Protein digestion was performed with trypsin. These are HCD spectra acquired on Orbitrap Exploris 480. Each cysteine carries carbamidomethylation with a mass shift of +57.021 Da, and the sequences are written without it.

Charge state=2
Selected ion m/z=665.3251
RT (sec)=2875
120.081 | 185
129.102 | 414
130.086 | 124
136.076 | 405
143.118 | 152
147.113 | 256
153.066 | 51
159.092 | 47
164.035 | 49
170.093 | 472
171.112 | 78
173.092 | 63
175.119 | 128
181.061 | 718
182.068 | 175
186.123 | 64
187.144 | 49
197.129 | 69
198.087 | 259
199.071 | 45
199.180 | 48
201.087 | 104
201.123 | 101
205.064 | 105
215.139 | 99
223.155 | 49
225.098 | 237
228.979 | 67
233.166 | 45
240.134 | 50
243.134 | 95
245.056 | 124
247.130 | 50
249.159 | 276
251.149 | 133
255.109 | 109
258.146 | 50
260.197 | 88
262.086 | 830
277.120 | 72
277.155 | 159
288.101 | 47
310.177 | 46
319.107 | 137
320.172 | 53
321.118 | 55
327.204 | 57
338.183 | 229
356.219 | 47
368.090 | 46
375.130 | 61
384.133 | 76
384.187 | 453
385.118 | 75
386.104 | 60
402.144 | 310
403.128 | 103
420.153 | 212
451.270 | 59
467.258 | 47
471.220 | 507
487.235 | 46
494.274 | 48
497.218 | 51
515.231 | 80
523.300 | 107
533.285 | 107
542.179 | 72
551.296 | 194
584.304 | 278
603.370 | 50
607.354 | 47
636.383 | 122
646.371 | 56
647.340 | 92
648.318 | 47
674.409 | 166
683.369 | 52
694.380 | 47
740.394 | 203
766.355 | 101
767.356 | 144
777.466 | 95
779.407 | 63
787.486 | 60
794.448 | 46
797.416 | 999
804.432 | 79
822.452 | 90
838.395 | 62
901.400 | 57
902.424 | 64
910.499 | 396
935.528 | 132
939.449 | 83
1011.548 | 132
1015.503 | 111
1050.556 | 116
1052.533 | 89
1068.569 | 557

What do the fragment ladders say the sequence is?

In neutral form, the 2+ precursor at m/z 665.3251 has a mass of 1328.636 Da.

Series: y; read from: C-terminus; start: water plus a proton (19.018):
y2 247.130: +228.112 = maybe D + L/I, or E + V, or M + P; order not shown
y3 384.187: +137.057 = H
y4 471.220: +87.033 = S
y5 584.304: +113.084 = L/I
y6 683.369: +99.065 = V
y7 740.394: +57.025 = G
y8 797.416: +57.022 = G
y9 910.499: +113.083 = L/I
y10 1011.548: +101.049 = T
y11 1068.569: +57.021 = G
Between the last y ion and the whole peptide (MH+): 261.07 = maybe C(+57.02) + T, or M(+15.99) + N; order not shown

Here is the b series, read from the N-terminus and starting from a proton (1.007):
b2 262.086: +261.079 = maybe C(+57.02) + T, or M(+15.99) + N; order not shown
b3 319.107: +57.021 = G
b4 420.153: +101.046 = T

From these steps alone: {261.079}GTLGGVLSH{228.112}. Each L may be isoleucine.

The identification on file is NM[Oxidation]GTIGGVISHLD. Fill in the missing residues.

Gap 261.079 -> NM[Oxidation] (261.078)
Gap 228.112 -> LD (228.111)
Its calculated mass is 1328.639 Da, and the precursor gives 1328.636.

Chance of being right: 99%
Interpreted peaks:
198.087 b2-CH4SO
245.056 b2-NH3
247.130 y2
255.109 b3-CH4SO
262.086 b2
319.107 b3
320.172 internal ISH-H2O
327.204 internal IGGV
338.183 internal ISH
384.187 y3
402.144 b4-H2O
403.128 b4-NH3
420.153 b4
471.220 y4
515.231 b5-H2O
584.304 y5
683.369 y6
740.394 y7
779.407 y8-H2O
797.416 y8
910.499 y9
1011.548 y10
1050.556 y11-H2O
1068.569 y11